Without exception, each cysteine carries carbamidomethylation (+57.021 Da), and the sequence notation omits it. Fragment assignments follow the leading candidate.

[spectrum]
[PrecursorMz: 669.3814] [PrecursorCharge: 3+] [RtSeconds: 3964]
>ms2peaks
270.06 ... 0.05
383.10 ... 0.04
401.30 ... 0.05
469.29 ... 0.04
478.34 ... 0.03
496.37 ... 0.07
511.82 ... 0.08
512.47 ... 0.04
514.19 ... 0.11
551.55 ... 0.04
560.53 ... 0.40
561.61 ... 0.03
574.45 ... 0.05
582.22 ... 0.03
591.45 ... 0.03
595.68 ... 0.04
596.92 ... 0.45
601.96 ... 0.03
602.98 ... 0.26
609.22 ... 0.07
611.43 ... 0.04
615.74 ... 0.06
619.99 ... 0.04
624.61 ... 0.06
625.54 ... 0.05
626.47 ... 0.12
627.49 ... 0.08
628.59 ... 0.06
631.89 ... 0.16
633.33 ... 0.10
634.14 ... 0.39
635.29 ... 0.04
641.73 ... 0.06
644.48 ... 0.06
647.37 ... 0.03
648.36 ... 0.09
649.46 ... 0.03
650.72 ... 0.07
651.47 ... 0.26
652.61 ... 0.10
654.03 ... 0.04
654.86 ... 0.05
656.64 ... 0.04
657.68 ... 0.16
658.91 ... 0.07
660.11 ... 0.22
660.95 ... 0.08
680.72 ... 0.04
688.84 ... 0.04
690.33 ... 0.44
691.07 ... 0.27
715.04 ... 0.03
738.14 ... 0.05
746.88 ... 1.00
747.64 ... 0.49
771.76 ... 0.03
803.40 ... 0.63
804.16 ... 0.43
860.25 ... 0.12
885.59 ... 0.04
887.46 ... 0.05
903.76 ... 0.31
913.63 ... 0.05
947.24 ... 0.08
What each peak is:
y7: 885.59
y8^2 +H: 511.82
y9^2 +P: 560.53
y10^2 +M[+15.9949]: 634.14
y11^2 +L: 690.33
y12^2 +I: 746.88
y13^2 +I: 803.40
y14^2 +L: 860.25
y15^2 +S: 903.76
y15^3: 602.98
y16^2 +S: 947.24
y16^3: 631.89
b4: 401.30
b5 +I: 514.19
b8 +ILM[+15.9949]: 887.46
b16^2: 913.63
Candidates: {"LSSLIILM[+15.9949]PHHVEPLER[+6.0201]": "high"}
Modified residues: oxidation on M8 and a heavy SILAC label on R17; Chemical formula: C84[13C]6H150N24O25S; Theoretical neutral mass: 2005.1126 Da; Intensity explained: 48%; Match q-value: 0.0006; Protein match: Serpin H1 (Serpinh1, P19324); Position in protein: 263-279; Protein's organism: Mus musculus; Stretches of unproven order: H11-E16

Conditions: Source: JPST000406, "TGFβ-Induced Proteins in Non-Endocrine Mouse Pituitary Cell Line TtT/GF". Sample source (organism): Mus musculus. The sample: strain: TtT/GF; material: cultured cells; silac mix: vehicle (light) and TGFβ (heavy); fraction: fraction 13. The peptides result from digestion with trypsin. The peptides were measured on LTQ Orbitrap. The fragment scans are low resolution (about ±0.5 m/z).